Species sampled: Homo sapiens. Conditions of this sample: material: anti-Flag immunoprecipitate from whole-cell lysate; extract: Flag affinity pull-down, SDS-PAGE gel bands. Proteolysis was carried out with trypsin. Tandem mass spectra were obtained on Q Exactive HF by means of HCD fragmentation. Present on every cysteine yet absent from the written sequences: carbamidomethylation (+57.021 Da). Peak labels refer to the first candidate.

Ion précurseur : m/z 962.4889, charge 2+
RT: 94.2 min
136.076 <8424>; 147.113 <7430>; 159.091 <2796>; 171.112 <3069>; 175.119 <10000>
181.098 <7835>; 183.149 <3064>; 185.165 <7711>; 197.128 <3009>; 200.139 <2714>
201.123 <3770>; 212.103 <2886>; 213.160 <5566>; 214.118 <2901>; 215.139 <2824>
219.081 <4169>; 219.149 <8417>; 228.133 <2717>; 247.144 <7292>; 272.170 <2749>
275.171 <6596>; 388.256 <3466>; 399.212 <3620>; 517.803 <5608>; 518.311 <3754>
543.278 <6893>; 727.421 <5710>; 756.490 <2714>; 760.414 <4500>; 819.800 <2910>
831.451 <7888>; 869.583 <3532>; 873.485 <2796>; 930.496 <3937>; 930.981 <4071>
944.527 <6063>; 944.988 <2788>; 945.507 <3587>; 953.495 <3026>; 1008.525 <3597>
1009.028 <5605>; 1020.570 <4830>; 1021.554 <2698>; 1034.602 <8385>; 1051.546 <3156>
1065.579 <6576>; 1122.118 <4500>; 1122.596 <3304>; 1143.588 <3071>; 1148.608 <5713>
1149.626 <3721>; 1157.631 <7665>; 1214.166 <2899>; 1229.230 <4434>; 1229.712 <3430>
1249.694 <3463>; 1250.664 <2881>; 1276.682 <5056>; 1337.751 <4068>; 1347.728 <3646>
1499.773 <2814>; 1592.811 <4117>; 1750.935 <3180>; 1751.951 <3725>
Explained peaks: 175.119 = y1 | 399.212 = y3 | 760.414 = y6 | 873.485 = y7 | 1020.570 = y8 | 1148.608 = y9 | 1276.682 = y10 | 1347.728 = y11 | 1592.811 = y14 | 219.081 = b2 | 953.495 = parent-H2O^2+
Likeliest peptide: SMIGSTAQQFLTFLSHR
Probability correct: 0.99
Could also be: nothing close
PTMs: none | Molecular formula: C85H134N24O25S | Monoisotopic mass: 1922.9673 Da | Precursor mass error: -2.1 ppm | Bond coverage: 10 of 16 | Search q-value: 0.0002 | Protein match: Phosphatidylinositol 3,4,5-trisphosphate 5-phosphatase 2 (INPPL1, O15357) | Stretches of unproven order: S1-M2, G4-T6, T12-L14, S15-H16